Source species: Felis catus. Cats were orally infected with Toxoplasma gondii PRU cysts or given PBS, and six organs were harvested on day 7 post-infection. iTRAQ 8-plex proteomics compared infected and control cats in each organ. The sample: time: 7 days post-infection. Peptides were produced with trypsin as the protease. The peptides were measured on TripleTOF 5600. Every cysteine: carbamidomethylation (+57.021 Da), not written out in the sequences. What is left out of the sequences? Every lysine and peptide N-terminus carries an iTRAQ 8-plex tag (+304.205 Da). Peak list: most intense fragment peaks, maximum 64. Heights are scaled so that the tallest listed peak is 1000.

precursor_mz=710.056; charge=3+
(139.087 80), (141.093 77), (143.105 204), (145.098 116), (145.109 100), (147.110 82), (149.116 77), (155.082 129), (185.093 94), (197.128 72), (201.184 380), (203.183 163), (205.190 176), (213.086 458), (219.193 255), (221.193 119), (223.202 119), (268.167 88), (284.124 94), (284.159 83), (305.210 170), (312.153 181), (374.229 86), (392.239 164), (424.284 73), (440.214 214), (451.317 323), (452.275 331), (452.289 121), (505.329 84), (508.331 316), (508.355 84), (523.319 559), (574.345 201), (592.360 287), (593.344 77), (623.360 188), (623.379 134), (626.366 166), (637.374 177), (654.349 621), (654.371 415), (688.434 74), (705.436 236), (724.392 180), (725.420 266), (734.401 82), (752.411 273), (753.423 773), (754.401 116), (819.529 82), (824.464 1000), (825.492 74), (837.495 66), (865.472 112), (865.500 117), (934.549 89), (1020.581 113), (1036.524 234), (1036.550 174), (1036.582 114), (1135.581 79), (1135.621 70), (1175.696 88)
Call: FAMVAPDVQIEDGK
Probability: 0.99
Modified residues: only the fixed ones
Calculated monoisotopic mass: 2127.1496 Da
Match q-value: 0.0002
Species: Felis catus
Precursor neutral mass: 2127.146 Da
Order not fixed by the main ion series: P6-D7
Peak identities: PD-CO internal 185.093 | PD internal 213.086 | VAP internal 268.167 | APD internal 284.124 | cleaved tag 305.210 | PDV internal 312.153 | a1 424.284 | PDVQ internal 440.214 | y1 451.317 | b1 452.275 | y2 508.331 | b2 523.319 | y3 623.360 | a3 626.366 | b3 654.349 | y4-H2O 734.401 | y4 752.411 | b4 753.423 | b5 824.464 | y5 865.500 | b7 1036.550 | b8 1135.621